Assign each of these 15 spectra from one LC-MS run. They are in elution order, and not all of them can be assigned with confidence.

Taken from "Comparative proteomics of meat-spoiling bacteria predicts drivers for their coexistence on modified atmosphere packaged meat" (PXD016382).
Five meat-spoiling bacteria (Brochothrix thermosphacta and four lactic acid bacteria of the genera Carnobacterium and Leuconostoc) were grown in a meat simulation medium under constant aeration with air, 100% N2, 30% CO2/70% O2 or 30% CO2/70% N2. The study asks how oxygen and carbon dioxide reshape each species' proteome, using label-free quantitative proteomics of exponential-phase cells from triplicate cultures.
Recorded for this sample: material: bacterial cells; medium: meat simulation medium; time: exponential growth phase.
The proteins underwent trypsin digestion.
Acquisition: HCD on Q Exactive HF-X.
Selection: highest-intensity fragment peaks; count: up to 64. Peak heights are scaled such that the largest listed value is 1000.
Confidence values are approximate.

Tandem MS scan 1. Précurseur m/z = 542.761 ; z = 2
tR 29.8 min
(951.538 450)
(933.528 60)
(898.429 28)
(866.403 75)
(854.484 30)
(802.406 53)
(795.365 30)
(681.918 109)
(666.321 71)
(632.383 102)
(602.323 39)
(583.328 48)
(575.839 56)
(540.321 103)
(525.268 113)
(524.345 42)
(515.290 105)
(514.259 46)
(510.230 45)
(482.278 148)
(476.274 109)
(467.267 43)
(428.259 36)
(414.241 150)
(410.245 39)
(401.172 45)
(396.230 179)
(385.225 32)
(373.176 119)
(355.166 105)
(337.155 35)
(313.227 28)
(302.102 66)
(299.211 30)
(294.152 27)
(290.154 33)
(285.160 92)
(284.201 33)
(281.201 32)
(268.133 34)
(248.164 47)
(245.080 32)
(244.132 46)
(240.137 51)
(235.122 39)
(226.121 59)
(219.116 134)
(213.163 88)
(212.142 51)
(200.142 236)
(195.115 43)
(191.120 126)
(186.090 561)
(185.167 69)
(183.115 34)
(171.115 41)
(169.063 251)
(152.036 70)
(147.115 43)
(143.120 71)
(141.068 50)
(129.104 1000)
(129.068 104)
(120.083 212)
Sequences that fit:
1. FAAEGVSEM[+15.9949]K, 0.90
PTMs: oxidation on M9
Theoretical neutral mass: 1083.4907 Da
Intensity explained: 29%
Residues whose order the peaks leave open: F1-A2, G5-V6, S7-E8
Interpreted peaks: 129.104 (y1-H2O) | 120.083 (imm. F) | 219.116 (b2) | 191.120 (a2) | 866.403 (y8) | 666.321 (y6) | 802.406 (y8-CH4SO) | 510.230 (y4) | 147.115 (y1) | 602.323 (y6-CH4SO) | 290.154 (b3) | 795.365 (y7) | 294.152 (y2)

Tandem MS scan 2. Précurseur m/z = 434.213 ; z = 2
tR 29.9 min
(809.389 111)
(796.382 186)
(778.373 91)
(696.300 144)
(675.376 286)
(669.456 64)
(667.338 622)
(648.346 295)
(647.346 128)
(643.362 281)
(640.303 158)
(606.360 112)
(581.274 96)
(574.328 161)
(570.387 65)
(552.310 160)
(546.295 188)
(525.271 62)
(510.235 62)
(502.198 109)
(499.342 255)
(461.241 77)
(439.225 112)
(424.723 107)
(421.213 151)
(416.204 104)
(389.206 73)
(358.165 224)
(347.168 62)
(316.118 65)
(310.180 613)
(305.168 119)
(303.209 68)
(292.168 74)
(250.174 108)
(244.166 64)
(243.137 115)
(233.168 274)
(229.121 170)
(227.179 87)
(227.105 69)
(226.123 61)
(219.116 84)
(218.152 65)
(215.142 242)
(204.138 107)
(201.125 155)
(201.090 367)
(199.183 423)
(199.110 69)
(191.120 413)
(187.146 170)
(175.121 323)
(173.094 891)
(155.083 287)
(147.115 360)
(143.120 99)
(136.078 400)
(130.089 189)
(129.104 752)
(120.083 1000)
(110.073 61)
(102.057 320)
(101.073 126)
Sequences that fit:
1. AEDLEYK, 0.99
PTMs: none
Theoretical neutral mass: 866.4022 Da
Intensity explained: 42%
Protein: Allantoinase (allB, A0AAW9JXF0)
Residues: 406-412
Residues whose order the peaks leave open: none
Interpreted peaks: 173.094 (a2) | 129.104 (y1-H2O) | 667.338 (y5) | 310.180 (y2) | 136.078 (imm. Y) | 201.090 (b2) | 147.115 (y1) | 102.057 (imm. E) | 358.165 (internal-EDL) | 130.089 (y1-NH3) | 796.382 (y6) | 552.310 (y4) | 421.213 (y3-H2O) | 439.225 (y3) | 778.373 (y6-H2O) | 292.168 (y2-H2O) | 316.118 (b3)

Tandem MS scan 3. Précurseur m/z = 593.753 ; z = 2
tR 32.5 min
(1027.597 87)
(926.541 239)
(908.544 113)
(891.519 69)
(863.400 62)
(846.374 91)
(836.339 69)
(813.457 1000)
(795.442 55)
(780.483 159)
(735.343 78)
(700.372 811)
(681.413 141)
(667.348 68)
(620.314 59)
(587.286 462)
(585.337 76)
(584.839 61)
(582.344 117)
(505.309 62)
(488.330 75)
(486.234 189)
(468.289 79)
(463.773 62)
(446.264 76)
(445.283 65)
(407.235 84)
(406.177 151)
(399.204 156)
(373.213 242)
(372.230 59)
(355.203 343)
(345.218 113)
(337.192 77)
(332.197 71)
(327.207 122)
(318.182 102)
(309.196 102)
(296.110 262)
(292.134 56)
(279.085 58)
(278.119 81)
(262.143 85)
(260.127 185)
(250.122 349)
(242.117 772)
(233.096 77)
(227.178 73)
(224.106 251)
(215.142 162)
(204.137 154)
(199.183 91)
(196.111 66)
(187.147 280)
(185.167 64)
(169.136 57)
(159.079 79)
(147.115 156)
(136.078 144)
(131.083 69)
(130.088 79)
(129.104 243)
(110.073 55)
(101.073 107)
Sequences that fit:
1. C[+57.0215]YQDGEWTK, 0.90
PTMs: carbamidomethylation on C1
Theoretical neutral mass: 1185.4761 Da
Intensity explained: 9%
Protein: Zinc ribbon domain-containing protein (RAK27_10300, A0AAW9JU52)
Residues: 36-44
Residues whose order the peaks leave open: C1-Y2, G5-T8
Interpreted peaks: 296.110 (a2) | 147.115 (y1) | 136.078 (imm. Y) | 846.374 (y7-NH3) | 130.088 (y1-NH3) | 735.343 (y6) | 863.400 (y7) | 620.314 (y5)

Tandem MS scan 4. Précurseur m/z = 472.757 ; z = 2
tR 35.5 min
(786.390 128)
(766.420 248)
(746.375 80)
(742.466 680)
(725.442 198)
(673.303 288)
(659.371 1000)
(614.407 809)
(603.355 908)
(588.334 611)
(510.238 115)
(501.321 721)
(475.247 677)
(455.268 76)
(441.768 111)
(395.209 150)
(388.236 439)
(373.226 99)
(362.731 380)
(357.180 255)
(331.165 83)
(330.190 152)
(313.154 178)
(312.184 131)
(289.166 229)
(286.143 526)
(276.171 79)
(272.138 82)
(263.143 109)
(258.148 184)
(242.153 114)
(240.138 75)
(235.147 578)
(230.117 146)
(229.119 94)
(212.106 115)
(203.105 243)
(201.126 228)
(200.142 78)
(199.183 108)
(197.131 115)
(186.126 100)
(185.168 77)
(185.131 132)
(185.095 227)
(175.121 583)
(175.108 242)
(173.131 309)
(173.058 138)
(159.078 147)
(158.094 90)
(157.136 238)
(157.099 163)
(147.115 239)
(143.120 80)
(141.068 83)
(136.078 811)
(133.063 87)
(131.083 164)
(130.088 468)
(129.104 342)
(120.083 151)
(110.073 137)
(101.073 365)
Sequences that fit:
1. DGLAIYHR, 0.99
PTMs: none
Theoretical neutral mass: 943.4876 Da
Intensity explained: 32%
Protein: Gluconokinase (gntK, A0AAW9K2P6)
Residues: 118-125
Residues whose order the peaks leave open: D1-G2
Interpreted peaks: 659.371 (y5) | 136.078 (imm. Y) | 475.247 (y3) | 588.334 (y4) | 175.121 (y1) | 286.143 (b3) | 357.180 (b4) | 258.148 (a3) | 330.190 (y5^2) | 173.058 (b2) | 110.073 (imm. H) | 312.184 (y2) | 242.153 (internal-GLA) | 158.094 (y1-NH3)

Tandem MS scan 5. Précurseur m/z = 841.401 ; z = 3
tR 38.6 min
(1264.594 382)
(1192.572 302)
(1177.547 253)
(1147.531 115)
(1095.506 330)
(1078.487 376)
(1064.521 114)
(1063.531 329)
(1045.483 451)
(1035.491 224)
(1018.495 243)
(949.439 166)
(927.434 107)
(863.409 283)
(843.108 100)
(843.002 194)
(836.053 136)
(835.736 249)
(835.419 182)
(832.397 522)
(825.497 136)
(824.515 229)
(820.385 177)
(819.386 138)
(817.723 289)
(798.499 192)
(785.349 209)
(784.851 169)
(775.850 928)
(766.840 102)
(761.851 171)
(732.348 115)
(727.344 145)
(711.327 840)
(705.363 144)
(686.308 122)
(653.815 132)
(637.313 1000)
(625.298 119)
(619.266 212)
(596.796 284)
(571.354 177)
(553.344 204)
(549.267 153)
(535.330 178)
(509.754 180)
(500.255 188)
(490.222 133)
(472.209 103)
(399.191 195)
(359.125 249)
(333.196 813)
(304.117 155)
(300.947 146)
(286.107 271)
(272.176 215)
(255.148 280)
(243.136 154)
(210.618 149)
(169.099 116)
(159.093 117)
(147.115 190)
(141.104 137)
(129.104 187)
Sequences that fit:
1. APEENKTETFVEEPKESEDWK, 0.90
PTMs: none
Theoretical neutral mass: 2521.1496 Da
Intensity explained: 21%
Protein: YvlB/LiaX N-terminal domain-containing protein (RAK27_08825, A0AAW9JT34)
Residues: 31-51
Residues whose order the peaks leave open: E3-K6, T7-F10, V11-E13, P14-D19
Interpreted peaks: 333.196 (y2) | 1095.506 (b19^2) | 817.723 (y20^3) | 1177.547 (y19^2) | 835.736 (parent-NH3^3) | 1018.495 (y8) | 147.115 (y1) | 129.104 (y1-H2O) | 509.754 (y8^2) | 141.104 (a2) | 159.093 (imm. W) | 169.099 (b2) | 1147.531 (b10) | 927.434 (y15^2)

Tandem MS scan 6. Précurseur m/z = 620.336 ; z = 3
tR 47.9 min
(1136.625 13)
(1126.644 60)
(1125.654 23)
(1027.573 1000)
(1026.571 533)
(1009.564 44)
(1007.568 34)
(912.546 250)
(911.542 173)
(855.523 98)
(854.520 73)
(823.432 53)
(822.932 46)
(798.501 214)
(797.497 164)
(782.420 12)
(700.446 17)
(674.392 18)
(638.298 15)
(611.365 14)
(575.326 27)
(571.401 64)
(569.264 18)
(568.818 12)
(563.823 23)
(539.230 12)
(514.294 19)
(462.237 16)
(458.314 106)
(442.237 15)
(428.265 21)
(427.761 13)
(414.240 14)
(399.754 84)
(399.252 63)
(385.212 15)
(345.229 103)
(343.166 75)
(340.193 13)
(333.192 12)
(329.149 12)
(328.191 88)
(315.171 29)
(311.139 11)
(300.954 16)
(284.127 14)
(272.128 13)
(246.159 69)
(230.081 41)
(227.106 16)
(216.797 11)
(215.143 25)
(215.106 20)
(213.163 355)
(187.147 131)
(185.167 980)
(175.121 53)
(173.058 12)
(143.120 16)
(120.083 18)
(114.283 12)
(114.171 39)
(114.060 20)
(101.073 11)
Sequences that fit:
1. TLSEGQHVSFVVLEGTR, 0.90
PTMs: none
Theoretical neutral mass: 1857.9585 Da
Intensity explained: 8%
Protein: Cold shock domain-containing protein (RAK27_17735, A0AAW9K3Z0)
Residues: 40-56
Residues whose order the peaks leave open: T1-L2, S3-V8, S9-V11, G15-T16
Interpreted peaks: 187.147 (a2) | 823.432 (y15^2 M+1) | 175.121 (y1) | 822.932 (y15^2) | 1007.568 (y9) | 575.326 (y5) | 215.143 (b2) | 120.083 (imm. F) | 674.392 (y6) | 462.237 (y4) | 333.192 (y3) | 101.073 (imm. Q)

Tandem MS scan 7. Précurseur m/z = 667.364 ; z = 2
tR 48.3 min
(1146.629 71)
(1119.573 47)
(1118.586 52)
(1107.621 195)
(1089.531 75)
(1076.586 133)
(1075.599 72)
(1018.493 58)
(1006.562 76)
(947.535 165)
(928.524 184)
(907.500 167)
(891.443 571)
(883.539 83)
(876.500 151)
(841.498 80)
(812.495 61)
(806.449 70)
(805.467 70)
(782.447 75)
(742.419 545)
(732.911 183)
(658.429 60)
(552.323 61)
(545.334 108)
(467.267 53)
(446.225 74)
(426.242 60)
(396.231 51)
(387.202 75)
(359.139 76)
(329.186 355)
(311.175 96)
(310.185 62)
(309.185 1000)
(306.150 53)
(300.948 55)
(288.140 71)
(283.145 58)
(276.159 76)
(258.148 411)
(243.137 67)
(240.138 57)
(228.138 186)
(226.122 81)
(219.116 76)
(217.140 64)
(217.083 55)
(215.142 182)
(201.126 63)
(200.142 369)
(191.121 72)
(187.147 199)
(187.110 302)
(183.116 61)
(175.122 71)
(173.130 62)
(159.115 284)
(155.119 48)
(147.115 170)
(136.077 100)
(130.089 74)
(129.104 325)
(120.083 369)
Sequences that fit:
1. SGLEAAM[+15.9949]LGLVEK, 0.90
PTMs: oxidation on M7
Theoretical neutral mass: 1332.6959 Da
Intensity explained: 21%
Protein: Alanine--glyoxylate aminotransferase family protein (RAK27_04655, A0AAW9JQS2)
Residues: 71-83
Residues whose order the peaks leave open: S1-L3, G9-V11
Interpreted peaks: 258.148 (b3) | 129.104 (y1-H2O) | 147.115 (y1) | 947.535 (y9) | 876.500 (y8) | 1076.586 (y10) | 545.334 (y5) | 883.539 (y9-CH4SO) | 276.159 (y2) | 130.089 (y1-NH3) | 805.467 (y7) | 812.495 (y8-CH4SO) | 658.429 (y6) | 240.138 (b3-H2O)
Probable co-eluting peptide: NITVTTTFGPGVK, 2+, precursor 667.88. Ions: 228.138 (b2) | 329.186 (b3) | 806.449 (y8) | 907.500 (y9) | 1107.621 (y11)

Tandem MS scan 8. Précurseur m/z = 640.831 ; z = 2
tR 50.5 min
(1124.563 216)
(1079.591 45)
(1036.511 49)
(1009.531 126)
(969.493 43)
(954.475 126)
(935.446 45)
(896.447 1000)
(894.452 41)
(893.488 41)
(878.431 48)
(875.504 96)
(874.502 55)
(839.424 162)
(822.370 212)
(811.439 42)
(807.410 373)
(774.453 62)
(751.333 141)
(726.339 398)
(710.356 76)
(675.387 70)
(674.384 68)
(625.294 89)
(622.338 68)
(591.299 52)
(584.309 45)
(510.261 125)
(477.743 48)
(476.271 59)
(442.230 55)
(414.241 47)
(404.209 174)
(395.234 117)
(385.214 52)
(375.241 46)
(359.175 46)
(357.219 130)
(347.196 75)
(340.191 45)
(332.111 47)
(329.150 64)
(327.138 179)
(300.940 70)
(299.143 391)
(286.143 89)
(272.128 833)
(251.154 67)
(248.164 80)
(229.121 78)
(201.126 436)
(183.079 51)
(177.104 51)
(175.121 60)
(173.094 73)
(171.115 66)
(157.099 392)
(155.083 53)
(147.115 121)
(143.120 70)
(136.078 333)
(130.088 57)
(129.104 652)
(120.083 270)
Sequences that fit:
1. GVDIGITDDFTK, 0.99
PTMs: none
Theoretical neutral mass: 1279.6296 Da
Intensity explained: 60%
Protein: L,D-transpeptidase family protein (RAK27_03105, A0AAW9JY63)
Residues: 79-90
Residues whose order the peaks leave open: G1-V2
Interpreted peaks: 896.447 (y8) | 272.128 (b3) | 129.104 (a2) | 201.126 (internal-DI-CO) | 726.339 (y6) | 157.099 (b2) | 120.083 (imm. F) | 1124.563 (y10) | 839.424 (y7) | 357.219 (a4) | 1009.531 (y9) | 510.261 (y4) | 147.115 (y1) | 395.234 (y3) | 286.143 (internal-DIG) | 625.294 (y5) | 248.164 (y2) | 229.121 (internal-DI) | 143.120 (internal-IG-CO) | 171.115 (internal-IG) | 130.088 (y1-NH3) | 385.214 (b4) | 878.431 (y8-H2O) | 332.111 (internal-TDD)
Probable co-eluting peptide: LHIGNSYTTIAC[+57.0215]DVMAR, 3+, precursor 641.32. Ions: 175.121 (y1) | 251.154 (b2) | 476.271 (y4) | 591.299 (y5) | 622.338 (b6) | 751.333 (y6) | 822.370 (y7) | 1036.511 (y9)

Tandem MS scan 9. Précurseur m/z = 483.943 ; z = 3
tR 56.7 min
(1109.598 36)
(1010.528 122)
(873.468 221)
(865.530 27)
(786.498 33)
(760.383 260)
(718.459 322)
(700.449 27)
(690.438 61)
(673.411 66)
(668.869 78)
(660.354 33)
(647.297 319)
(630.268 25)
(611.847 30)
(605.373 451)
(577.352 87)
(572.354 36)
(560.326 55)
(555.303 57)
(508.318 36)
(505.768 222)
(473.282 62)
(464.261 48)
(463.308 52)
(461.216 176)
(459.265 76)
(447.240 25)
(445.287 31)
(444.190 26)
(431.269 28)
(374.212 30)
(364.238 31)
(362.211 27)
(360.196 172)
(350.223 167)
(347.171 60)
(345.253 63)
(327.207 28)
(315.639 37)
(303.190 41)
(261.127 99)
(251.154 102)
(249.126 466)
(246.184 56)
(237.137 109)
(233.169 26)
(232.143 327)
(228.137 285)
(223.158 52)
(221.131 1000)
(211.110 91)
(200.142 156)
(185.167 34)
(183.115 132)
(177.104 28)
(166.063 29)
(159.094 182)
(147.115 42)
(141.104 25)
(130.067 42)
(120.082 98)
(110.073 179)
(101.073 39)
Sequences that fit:
1. LNIVHLIWNDGR, 0.99
PTMs: none
Theoretical neutral mass: 1448.7888 Da
Intensity explained: 51%
Residues whose order the peaks leave open: G11-R12
Interpreted peaks: 232.143 (y2) | 647.297 (y5) | 228.137 (b2) | 760.383 (y6) | 505.768 (y8^2) | 873.468 (y7) | 159.094 (imm. W) | 110.073 (imm. H) | 461.216 (y4) | 350.223 (internal-IVH) | 200.142 (a2) | 1010.528 (y8) | 237.137 (internal-VH) | 251.154 (internal-HL) | 211.110 (b2-NH3) | 577.352 (b5) | 668.869 (y11^2) | 673.411 (b6-NH3) | 690.438 (b6) | 347.171 (y3) | 555.303 (y9^2) | 560.326 (b5-NH3) | 463.308 (internal-IVHL) | 223.158 (internal-HL-CO) | 315.639 (y5-NH3^2) | 1109.598 (y9) | 786.498 (b7-NH3) | 660.354 (y11-NH3^2) | 364.238 (internal-HLI) | 611.847 (y10^2) | 327.207 (internal-NIV) | 444.190 (y4-NH3) | 630.268 (y5-NH3)

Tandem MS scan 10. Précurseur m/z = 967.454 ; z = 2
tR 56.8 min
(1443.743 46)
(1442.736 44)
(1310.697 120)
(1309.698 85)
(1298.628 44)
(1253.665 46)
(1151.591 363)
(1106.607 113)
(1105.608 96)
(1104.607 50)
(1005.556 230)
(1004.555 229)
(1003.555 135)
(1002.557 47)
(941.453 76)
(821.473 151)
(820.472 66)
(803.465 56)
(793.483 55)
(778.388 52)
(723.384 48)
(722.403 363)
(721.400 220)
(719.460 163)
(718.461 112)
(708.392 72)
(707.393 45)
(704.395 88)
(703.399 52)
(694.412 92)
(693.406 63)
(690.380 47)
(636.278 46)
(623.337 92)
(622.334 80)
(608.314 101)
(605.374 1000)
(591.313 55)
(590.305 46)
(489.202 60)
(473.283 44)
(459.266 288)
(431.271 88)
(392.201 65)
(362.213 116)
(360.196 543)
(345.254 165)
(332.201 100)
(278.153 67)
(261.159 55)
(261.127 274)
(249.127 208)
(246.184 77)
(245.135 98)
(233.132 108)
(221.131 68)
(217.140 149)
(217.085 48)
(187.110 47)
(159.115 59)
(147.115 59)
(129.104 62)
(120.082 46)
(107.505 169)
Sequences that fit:
1. MLEDFM[+15.9949]PIYDATVMNK, 0.90
PTMs: oxidation on M6
Theoretical neutral mass: 1932.8671 Da
Intensity explained: 15%
Protein: Glutamyl-tRNA(Gln) amidotransferase subunit A (gatA, A0AAW9K2H9)
Residues: 93-108
Residues whose order the peaks leave open: M1-L2, E3-D4, P7-I8, D10-V13
Interpreted peaks: 1151.591 (y10) | 217.140 (a2) | 245.135 (b2) | 941.453 (y8) | 392.201 (y3) | 129.104 (y1-H2O) | 489.202 (b4) | 147.115 (y1) | 261.159 (y2) | 778.388 (y7) | 120.082 (imm. F) | 636.278 (b5) | 1298.628 (y11)

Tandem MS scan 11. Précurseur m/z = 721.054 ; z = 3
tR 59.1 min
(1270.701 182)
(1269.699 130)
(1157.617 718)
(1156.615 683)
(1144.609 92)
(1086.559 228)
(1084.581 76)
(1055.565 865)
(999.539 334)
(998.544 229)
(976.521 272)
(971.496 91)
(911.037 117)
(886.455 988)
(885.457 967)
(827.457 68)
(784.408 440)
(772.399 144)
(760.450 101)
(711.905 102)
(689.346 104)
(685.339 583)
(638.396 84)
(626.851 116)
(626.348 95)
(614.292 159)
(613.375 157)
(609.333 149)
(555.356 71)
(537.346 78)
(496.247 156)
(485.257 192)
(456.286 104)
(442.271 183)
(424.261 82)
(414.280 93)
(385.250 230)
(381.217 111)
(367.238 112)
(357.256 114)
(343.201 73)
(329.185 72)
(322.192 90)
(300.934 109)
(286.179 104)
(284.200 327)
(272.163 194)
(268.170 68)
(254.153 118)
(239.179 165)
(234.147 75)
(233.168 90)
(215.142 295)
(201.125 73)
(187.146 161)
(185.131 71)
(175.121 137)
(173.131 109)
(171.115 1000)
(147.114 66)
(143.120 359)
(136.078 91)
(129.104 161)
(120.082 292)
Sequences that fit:
1. KVTGNLFTDVSLNYIDFSK, 0.90
PTMs: none
Theoretical neutral mass: 2160.1103 Da
Intensity explained: 15%
Protein: TetR/AcrR family transcriptional regulator (RAK27_08260, A0AAW9JVJ9)
Residues: 74-92
Residues whose order the peaks leave open: K1-L6, T8-D9, S11-N13
Interpreted peaks: 120.082 (imm. F) | 976.521 (b9) | 1086.559 (y9) | 129.104 (y1-H2O) | 613.375 (b6) | 496.247 (y4) | 609.333 (y5) | 772.399 (y6) | 381.217 (y3) | 760.450 (b7) | 1144.609 (b11-H2O) | 136.078 (imm. Y) | 234.147 (y2) | 147.114 (y1)

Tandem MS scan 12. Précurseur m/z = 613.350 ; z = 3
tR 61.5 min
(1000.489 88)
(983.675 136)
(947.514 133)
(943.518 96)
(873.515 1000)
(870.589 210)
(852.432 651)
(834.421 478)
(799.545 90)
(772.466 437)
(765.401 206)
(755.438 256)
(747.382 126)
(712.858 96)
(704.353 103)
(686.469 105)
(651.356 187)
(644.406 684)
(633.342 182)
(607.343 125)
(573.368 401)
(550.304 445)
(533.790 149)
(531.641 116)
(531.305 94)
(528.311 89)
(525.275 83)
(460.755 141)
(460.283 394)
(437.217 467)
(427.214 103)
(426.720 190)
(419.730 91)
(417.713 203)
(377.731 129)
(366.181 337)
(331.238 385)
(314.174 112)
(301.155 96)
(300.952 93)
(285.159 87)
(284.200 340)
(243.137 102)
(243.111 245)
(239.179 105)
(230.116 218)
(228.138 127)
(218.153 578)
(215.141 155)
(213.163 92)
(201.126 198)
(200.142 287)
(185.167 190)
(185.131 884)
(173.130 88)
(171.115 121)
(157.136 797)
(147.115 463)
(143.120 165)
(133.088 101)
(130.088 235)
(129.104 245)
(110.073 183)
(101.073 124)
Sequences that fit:
1. DIHAITNSLTQAIELAK, 0.99
PTMs: none
Theoretical neutral mass: 1836.9945 Da
Intensity explained: 79%
Protein: DeoR/GlpR family DNA-binding transcription regulator (RAK27_07155, A0AAW9JT41)
Residues: 115-131
Residues whose order the peaks leave open: D1-H3
Interpreted peaks: 873.515 (y8) | 185.131 (internal-AI) | 157.136 (internal-AI-CO) | 644.406 (y6) | 852.432 (b8) | 218.153 (y2) | 834.421 (b8-H2O) | 437.217 (b4) | 147.115 (y1) | 550.304 (b5) | 772.466 (y7) | 573.368 (y5) | 460.283 (y4) | 331.238 (y3) | 366.181 (b3) | 200.142 (y2-H2O) | 755.438 (y7-NH3) | 129.104 (y1-H2O) | 130.088 (y1-NH3) | 230.116 (internal-TQ) | 765.401 (b7) | 417.713 (b8-H2O^2) | 201.126 (a2) | 426.720 (b8^2) | 651.356 (b6) | 110.073 (imm. H) | 633.342 (b6-H2O) | 215.141 (internal-IT) | 533.790 (b10^2) | 947.514 (b9-H2O) | 377.731 (y7-H2O^2) | 747.382 (b7-H2O) | 607.343 (parent-H2O^3) | 101.073 (imm. Q) | 314.174 (internal-AIE) | 243.137 (internal-IE) | 301.155 (internal-TQA) | 528.311 (y10-H2O^2) | 525.275 (b10-NH3^2)
Probable co-eluting peptide: NQIAIALTLLR, 2+, precursor 613.39. Ions: 243.111 (b2) | 686.469 (y6) | 799.545 (y7) | 870.589 (y8) | 983.675 (y9)

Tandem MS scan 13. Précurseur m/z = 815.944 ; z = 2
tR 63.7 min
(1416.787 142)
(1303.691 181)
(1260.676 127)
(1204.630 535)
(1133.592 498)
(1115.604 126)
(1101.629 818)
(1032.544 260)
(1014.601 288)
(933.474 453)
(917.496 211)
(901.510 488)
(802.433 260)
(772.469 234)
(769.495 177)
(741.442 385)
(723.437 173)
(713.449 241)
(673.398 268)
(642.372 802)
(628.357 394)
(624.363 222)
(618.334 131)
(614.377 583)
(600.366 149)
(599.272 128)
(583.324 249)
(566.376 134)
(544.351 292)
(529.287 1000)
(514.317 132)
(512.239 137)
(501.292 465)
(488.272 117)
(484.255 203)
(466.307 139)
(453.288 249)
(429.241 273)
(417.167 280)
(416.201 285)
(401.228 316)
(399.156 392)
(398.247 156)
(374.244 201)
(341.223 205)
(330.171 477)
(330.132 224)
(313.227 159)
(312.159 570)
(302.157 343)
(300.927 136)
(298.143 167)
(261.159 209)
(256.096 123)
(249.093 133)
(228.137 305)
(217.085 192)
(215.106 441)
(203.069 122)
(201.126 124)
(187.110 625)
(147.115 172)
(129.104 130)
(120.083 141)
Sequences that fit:
1. DVDSLSIEVEGLLNK, 0.99
PTMs: none
Theoretical neutral mass: 1629.8461 Da
Intensity explained: 36%
Residues whose order the peaks leave open: D1-V2, G11-L12
Interpreted peaks: 1101.629 (y10) | 642.372 (y12-H2O^2) | 187.110 (a2) | 901.510 (y8) | 215.106 (b2) | 399.156 (b4-H2O) | 544.351 (y5) | 1014.601 (y9) | 417.167 (b4) | 673.398 (y6) | 772.469 (y7) | 330.132 (b3) | 261.159 (y2) | 341.223 (internal-LLN) | 374.244 (y3) | 147.115 (y1) | 398.247 (internal-GLLN) | 1416.787 (y13) | 512.239 (b5-H2O) | 129.104 (y1-H2O) | 599.272 (b6-H2O)
Probable co-eluting peptide: DTIVATVMSNLGFHK, 2+, precursor 816.93. Ions: 217.085 (b2) | 330.171 (b3) | 429.241 (b4) | 802.433 (y7) | 933.474 (y8) | 1032.544 (y9) | 1133.592 (y10) | 1204.630 (y11)

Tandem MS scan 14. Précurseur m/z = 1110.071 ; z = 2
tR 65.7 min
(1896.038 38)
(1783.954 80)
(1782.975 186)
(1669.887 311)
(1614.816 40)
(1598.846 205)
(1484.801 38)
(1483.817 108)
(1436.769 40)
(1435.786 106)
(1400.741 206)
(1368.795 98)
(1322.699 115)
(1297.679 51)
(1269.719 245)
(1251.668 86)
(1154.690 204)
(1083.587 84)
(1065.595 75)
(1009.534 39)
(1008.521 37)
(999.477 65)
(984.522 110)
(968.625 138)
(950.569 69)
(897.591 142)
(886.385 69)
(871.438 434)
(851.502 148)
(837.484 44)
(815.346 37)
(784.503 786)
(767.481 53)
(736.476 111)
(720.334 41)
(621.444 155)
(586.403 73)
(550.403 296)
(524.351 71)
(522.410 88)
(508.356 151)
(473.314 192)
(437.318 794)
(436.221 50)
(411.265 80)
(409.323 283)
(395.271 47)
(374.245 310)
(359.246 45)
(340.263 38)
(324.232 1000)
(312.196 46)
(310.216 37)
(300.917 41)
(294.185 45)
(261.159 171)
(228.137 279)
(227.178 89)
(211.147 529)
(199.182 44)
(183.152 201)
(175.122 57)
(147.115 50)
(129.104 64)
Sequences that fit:
1. AAADYLDVPLYQYLGGFNTK, 0.60
Interpreted peaks: 1400.741 (y12) | 147.115 (y1) | 720.334 (b7) | 1614.816 (y14)

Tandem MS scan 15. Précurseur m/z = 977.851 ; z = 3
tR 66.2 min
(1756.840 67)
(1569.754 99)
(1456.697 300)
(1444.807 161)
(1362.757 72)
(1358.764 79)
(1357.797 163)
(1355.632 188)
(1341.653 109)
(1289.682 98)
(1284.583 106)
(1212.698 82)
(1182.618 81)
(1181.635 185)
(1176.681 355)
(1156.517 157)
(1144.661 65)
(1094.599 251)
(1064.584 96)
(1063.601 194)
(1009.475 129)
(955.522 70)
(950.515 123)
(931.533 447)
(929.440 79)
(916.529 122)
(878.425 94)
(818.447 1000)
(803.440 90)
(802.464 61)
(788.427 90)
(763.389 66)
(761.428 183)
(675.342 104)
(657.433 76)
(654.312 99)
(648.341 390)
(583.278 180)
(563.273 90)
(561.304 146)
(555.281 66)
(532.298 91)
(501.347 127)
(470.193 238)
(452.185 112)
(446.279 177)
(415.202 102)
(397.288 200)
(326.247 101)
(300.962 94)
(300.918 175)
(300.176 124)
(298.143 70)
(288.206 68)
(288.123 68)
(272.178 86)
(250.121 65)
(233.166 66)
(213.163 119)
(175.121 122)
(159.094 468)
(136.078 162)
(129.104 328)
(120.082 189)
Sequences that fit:
1. FLKPEATYLIWLDC[+57.0215]SYLGLSDSALR, 0.99
PTMs: carbamidomethylation on C14
Theoretical neutral mass: 2930.4888 Da
Intensity explained: 58%
Protein: cysteine-S-conjugate beta-lyase (RAK27_00025, A0AAW9JKG3)
Residues: 317-341
Residues whose order the peaks leave open: F1-Y8, S22-A23
Interpreted peaks: 818.447 (y8) | 159.094 (imm. W) | 931.533 (y9) | 648.341 (y6) | 1176.681 (b10) | 1456.697 (y13) | 1094.599 (y10) | 1063.601 (b9) | 120.082 (imm. F) | 1181.635 (y11) | 761.428 (y7) | 446.279 (y4) | 136.078 (imm. Y) | 561.304 (y5) | 300.176 (internal-IW) | 950.515 (b8) | 175.121 (y1) | 1341.653 (y12) | 675.342 (internal-PEATYL) | 415.202 (internal-WLD) | 1569.754 (y14) | 878.425 (y15^2) | 532.298 (b9^2) | 272.178 (internal-IW-CO) | 1362.757 (b11) | 298.143 (internal-PEA) | 288.206 (y2) | 233.166 (a2)